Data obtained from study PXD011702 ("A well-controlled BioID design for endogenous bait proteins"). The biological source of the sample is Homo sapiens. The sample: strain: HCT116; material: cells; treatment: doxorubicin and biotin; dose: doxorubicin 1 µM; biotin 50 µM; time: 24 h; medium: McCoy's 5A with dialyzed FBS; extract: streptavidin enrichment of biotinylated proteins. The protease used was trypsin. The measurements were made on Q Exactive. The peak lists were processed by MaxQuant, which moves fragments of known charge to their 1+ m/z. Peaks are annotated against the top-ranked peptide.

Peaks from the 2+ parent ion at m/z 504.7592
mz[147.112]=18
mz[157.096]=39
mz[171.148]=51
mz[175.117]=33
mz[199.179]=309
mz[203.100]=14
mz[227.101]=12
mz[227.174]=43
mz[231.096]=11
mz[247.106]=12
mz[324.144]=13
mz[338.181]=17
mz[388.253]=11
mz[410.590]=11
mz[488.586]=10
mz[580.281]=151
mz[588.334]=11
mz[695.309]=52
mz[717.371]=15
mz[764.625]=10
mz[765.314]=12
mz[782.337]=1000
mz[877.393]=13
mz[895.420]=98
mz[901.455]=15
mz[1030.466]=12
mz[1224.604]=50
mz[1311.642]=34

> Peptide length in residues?
8 residues.

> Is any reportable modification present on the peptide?
Negative.

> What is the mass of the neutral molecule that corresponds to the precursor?
A neutral mass of 1007.504 Da follows from (m/z − 1.00728) × 2.

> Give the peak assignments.
y(6): 782.337
a(2): 199.179
y(4): 580.281
y(7): 895.420
y(5): 695.309
b(2): 227.174
y(1): 175.117
y(2): 338.181
y(6)-NH3: 765.314

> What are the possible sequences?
{"LISDNQYR": "almost certain, 99%"}